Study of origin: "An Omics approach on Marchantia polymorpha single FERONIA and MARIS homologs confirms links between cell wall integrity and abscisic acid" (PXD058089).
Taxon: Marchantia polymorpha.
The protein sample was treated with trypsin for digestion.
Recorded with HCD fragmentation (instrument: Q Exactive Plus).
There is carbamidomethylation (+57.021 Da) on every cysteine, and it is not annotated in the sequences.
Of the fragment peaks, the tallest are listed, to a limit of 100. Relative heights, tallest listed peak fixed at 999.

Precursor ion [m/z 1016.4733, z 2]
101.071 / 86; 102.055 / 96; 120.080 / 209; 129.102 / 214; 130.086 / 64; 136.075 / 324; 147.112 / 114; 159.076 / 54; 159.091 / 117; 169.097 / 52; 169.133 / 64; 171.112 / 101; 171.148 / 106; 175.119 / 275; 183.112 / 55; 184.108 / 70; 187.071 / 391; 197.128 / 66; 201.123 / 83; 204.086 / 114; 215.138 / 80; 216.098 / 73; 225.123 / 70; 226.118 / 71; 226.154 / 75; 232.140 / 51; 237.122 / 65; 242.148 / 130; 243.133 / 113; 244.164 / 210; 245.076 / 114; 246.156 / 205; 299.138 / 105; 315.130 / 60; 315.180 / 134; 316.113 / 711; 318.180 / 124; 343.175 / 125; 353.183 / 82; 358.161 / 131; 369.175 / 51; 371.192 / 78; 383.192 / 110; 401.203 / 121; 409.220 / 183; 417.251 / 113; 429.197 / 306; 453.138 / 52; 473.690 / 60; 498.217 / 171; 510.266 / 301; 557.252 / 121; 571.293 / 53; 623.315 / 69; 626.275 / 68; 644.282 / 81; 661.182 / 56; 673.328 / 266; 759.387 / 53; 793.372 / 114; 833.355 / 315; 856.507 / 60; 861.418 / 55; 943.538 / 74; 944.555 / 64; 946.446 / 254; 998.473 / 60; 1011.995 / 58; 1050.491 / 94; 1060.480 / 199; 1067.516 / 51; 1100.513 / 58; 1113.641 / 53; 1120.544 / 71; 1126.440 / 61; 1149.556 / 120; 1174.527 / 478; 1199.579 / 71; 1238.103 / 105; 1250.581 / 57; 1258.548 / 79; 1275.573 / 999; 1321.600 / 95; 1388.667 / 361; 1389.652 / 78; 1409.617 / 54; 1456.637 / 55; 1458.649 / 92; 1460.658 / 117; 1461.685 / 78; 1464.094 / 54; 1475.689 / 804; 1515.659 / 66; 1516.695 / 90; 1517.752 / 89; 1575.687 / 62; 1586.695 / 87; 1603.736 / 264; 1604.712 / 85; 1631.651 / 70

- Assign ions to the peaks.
  175.119 y1 +R, 246.156 y2 +A, 409.220 y3 +Y, 510.266 y4 +T, 673.328 y5 +Y, 833.355 y6 +C, 946.446 y7 +L, 1060.480 y8 +N, 1174.527 y9 +N, 1275.573 y10 +T, 1388.667 y11 +L, 1475.689 y12 +S, 1603.736 y13 +Q, 187.071 b2 +AD, 316.113 b3 +E, 429.197 b4 +L, 557.252 b5 +Q, 644.282 b6 +S, 1199.579 b11, 1258.548 y10-NH3, 1458.649 y12-NH3, 793.372 y13-H2O²⁺, 626.275 b6-H2O, 159.076 a2, 401.203 a4, 183.112 int. SL-H2O, 197.128 int. LT-H2O, 201.123 int. SL, 215.138 int. LT, 216.098 int. QS, 225.123 int. EL-H2O, 242.148 int. LQ, 243.133 int. EL, 245.076 int. DE, 353.183 int. ELQ-H2O, 358.161 int. DEL, 371.192 int. ELQ, 101.071 imm. Q, 102.055 imm. E, 136.075 imm. Y

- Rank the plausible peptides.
  * ADELQSLTNNLCYTYAR, 0.99

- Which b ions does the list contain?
  b2, b3, b4, b5, b6 and b11.